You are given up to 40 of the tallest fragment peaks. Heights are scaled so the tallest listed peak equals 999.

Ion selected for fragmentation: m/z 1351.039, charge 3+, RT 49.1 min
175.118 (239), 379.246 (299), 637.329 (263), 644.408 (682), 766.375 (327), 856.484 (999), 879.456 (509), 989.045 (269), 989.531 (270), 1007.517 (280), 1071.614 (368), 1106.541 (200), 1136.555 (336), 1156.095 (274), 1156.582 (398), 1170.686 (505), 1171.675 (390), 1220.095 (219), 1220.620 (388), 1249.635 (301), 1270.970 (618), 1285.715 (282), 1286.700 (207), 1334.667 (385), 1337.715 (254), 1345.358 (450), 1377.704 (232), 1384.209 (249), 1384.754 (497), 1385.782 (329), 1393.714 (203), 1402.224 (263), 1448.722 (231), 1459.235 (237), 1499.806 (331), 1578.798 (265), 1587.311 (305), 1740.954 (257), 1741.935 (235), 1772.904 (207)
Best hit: unidentified
Precursor neutral mass: 4050.095 Da

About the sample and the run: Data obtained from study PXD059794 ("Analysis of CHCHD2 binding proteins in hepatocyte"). Sample: Mus musculus. Sample details: material: primary hepatocytes; genotype: overexpression of human CHCHD2 (adenovirus); extract: co-immunoprecipitation eluate. For digestion, trypsin was used. For these measurements the instrument was Q Exactive HF.